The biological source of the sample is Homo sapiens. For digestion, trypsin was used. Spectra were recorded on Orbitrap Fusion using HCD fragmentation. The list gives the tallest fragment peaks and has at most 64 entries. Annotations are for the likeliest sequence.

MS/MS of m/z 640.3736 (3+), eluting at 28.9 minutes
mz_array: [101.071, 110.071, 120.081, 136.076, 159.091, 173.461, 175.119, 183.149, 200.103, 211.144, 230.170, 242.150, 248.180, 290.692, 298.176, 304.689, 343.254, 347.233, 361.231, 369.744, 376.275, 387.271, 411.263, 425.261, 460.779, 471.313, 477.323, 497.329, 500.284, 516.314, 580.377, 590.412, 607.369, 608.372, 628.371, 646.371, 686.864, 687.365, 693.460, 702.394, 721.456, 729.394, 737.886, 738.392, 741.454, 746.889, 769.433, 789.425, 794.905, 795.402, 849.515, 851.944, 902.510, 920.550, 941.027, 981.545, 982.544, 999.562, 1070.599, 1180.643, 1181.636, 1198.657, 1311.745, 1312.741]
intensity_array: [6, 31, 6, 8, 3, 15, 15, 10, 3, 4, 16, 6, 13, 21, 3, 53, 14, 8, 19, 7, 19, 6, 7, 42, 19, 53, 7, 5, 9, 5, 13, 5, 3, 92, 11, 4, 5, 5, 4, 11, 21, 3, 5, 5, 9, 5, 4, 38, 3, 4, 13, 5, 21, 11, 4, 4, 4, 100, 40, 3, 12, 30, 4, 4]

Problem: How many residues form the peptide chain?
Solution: 14 residues long.

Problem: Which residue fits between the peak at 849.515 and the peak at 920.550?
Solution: The step is 71.035; alanine (A) has residue mass 71.037 and matches it.

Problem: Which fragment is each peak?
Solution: 175.119 -> y1 +R; 387.271 -> y3 +LV; 516.314 -> y4 +E; 702.394 -> y5 +W; 789.425 -> y6 +S; 902.510 -> y7 +L; 999.562 -> y8 +P; 500.284 -> y8++; 1070.599 -> y9 +A; 1198.657 -> y10 +Q; 1311.745 -> y11 +I; 343.254 -> b1 +(tmt)-L; 471.313 -> b2 +Q; 608.372 -> b3 +H; 304.689 -> b3++; 721.456 -> b4 +I; 361.231 -> b4++; 849.515 -> b5 +Q; 425.261 -> b5++; 920.550 -> b6 +A; 460.779 -> b6++; 981.545 -> y8-H2O; 982.544 -> y8-NH3; 1180.643 -> y10-H2O; 1181.636 -> y10-NH3; 580.377 -> a3; 693.460 -> a4; 183.149 -> int. PL-CO; 200.103 -> int. QA; 211.144 -> int. PL; 242.150 -> int. IQ; 298.176 -> int. PLS; 101.071 -> imm. Q; 110.071 -> imm. H; 159.091 -> imm. W; 230.170 -> cleaved tag; 1312.741 -> y11 M+1

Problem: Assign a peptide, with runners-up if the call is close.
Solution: (tmt)-LQHIQAPLSWELVR [99%]

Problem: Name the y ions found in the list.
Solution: y1, y3, y4, y5, y6, y7, y8, y9, y10 and y11.

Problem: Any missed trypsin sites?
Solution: No.

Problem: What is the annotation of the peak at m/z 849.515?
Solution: m/z 849.515: b5, the first 5 residues (LQHIQ), charge 1+.